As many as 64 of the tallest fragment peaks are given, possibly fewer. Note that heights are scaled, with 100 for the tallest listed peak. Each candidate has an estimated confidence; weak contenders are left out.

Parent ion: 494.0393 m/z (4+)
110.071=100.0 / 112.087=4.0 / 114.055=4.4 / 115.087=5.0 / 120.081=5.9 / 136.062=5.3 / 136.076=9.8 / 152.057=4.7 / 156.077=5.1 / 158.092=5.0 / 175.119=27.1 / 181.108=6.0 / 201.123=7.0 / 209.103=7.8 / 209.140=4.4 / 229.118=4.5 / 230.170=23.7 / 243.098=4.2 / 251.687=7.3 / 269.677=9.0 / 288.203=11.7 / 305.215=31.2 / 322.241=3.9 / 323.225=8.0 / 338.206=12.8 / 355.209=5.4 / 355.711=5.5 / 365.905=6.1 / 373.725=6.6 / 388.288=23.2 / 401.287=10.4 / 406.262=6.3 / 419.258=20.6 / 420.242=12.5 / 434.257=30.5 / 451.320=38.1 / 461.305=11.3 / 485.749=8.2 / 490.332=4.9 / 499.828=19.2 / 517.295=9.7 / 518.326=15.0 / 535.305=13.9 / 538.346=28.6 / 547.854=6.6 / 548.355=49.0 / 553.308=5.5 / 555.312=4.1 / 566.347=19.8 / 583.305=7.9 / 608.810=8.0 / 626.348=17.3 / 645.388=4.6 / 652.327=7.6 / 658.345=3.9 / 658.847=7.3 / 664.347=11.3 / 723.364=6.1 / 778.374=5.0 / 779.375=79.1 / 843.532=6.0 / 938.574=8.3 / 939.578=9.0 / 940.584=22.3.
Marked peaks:
mz,ion
451.32,y1
566.35,y2
499.83,y3(2+)
548.36,y4(2+)
365.91,y4(3+)
434.26,b1
535.31,b2
664.35,b3
779.38,b4
517.30,b2-H2O
406.26,a1
645.39,int(PK(+304.21)D)
305.22,tag ion
First choice: (+304.21)-ETEDVPK(+304.21)DK(+304.21) [99%]
Calculated monoisotopic mass: 1972.1299 Da
Error: -0.9 ppm
Bonds covered: 8 of 8
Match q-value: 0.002
Order taken from the database: none

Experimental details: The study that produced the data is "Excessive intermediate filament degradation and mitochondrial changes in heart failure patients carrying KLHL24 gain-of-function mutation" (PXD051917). Sample organism: Homo sapiens. Peptides were generated by digestion with trypsin. Instrument used: Orbitrap Exploris 480. Fragmentation used: HCD.